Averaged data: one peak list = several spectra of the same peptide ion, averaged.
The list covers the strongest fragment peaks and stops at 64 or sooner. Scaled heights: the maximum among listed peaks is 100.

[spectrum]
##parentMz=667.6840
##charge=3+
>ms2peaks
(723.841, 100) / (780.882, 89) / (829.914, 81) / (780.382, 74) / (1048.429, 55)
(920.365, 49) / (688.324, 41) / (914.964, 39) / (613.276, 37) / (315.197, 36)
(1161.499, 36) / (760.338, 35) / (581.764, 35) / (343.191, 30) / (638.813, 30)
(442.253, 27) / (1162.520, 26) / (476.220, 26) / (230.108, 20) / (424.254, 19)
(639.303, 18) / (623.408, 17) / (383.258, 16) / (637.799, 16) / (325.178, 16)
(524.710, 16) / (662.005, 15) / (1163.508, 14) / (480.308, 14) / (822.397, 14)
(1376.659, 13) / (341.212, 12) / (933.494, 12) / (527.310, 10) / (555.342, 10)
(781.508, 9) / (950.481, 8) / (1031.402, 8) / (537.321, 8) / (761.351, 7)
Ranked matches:
  TAGLVLATLIQC[Carbamidomethyl]FHWDR | near certain, 99%
Modified residues: carbamidomethylation on C12
Calculated monoisotopic mass: 2000.0302 Da
Order taken from the database: W15-R17
Identified fragments: 230.108 b3; 315.197 a4; 325.178 b4-H2O; 341.212 internal-AGLV; 343.191 b4; 383.258 internal-GLVL; 424.254 b5-H2O; 442.253 b5; 476.220 y3; 524.710 y7++; 537.321 b6-H2O; 555.342 b6; 613.276 y4; 637.799 y9++; 662.005 precursor-NH3+++; 688.324 y10++; 723.841 y11++; 760.338 y5; 761.351 y5 13C; 780.382 y12++; 780.882 y12++ 13C; 829.914 y13++; 914.964 y15++; 920.365 y6; 950.481 y16++; 1031.402 y7-NH3; 1048.429 y7; 1161.499 y8; 1162.520 y8 13C; 1163.508 y8 13C2

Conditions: The sample under study is from Zea mays. Fragmentation technique: CID.